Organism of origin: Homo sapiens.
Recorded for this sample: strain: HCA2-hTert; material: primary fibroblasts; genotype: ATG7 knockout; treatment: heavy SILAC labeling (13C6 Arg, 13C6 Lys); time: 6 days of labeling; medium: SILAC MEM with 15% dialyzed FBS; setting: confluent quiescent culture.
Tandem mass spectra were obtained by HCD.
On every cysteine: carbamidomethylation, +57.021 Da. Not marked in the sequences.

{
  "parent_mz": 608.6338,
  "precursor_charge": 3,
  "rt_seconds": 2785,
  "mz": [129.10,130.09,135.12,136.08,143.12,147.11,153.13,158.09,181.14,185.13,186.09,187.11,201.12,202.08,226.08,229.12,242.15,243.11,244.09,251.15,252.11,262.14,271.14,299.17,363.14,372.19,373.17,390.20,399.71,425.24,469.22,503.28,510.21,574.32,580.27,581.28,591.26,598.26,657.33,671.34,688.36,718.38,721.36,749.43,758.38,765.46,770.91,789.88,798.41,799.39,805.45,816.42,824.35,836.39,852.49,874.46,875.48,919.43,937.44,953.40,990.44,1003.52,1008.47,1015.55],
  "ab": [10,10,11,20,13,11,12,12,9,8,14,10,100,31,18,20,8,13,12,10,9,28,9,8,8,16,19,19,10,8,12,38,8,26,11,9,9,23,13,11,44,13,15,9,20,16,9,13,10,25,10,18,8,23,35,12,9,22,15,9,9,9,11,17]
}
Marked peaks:
- 147.11: y1 +K
- 262.14: y2 +D
- 390.20: y3 +Q
- 503.28: y4 +L
- 574.32: y5 +A
- 688.36: y6 +N
- 816.42: y7 +Q
- 229.12: b2 +DL
- 721.36: b6
- 836.39: b7 +D
- 937.44: b8 +T
- 469.22: b8 2+
- 1008.47: b9 +A
- 129.10: y1-H2O
- 130.09: y1-NH3
- 372.19: y3-H2O
- 373.17: y3-NH3
- 671.34: y6-NH3
- 798.41: y7-H2O
- 799.39: y7-NH3
- 399.71: y7-H2O 2+
- 789.88: y14-NH3 2+
- 591.26: b5-NH3
- 919.43: b8-H2O
- 201.12: a2
- 158.09: int. NA-CO
- 185.13: int. AL
- 186.09: int. NA
- 242.15: int. LQ
- 243.11: int. QN
- 244.09: int. QD
- 251.15: int. HL
- 252.11: int. NH
- 299.17: int. NAL
Sequence: DLQNHLDTAQNALQDK (confidence 0.99)
Mods: none; Molecular formula: C75H122N24O29; Precursor error: -0.8 ppm; Explained intensity: 61%; Species: Homo sapiens